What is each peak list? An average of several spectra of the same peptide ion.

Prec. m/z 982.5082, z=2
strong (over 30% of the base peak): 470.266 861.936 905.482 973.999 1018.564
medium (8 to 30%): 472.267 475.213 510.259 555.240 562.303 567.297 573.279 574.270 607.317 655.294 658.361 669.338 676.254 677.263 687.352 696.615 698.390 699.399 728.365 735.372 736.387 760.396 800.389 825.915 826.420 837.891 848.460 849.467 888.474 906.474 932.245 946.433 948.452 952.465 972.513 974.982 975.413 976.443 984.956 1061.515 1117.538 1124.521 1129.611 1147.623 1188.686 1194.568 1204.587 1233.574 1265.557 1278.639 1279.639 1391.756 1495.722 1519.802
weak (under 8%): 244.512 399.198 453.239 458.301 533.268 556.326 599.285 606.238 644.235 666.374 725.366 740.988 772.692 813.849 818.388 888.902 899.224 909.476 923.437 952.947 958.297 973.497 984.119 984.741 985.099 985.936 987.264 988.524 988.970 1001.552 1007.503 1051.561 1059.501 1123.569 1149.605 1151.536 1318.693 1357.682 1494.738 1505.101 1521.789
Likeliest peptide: ELAMQLMELGLQHPPTR
Certainty: almost certain
Mods: none
Molecular formula: C85H142N24O25S2
Explained intensity: 44%
Cleavages seen: 11 of 16
Order not fixed by the main ion series: E1-A3, P14-R17
Annotated peaks: y4 at 470.266; parent-NH3(2+) at 973.999; y9 at 1018.564; y8 at 905.482; y12-H2O(2+) at 687.352; b5 at 573.279; y8 iso1 at 906.474; y6 at 735.372; b8 at 946.433; y13(2+) at 760.396; y5 at 607.317; y10 at 1147.623; y10-H2O at 1129.611; y12 at 1391.756; y7 at 848.460; y11 iso1 at 1279.639; y13 at 1519.802; b7-NH3 at 800.389; b6-NH3 at 669.338; y8-NH3 at 888.474; b5-H2O at 555.240; y6 iso1 at 736.387; y11 at 1278.639; y14(2+) at 825.915; y8(2+) at 453.239; b13 at 1494.738; y16-NH3(2+) at 909.476; y9-NH3 at 1001.552; parent-H2O(2+) at 973.497; b9 at 1059.501; b12 at 1357.682

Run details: Sample species: Zea mays. Fragmentation by CID.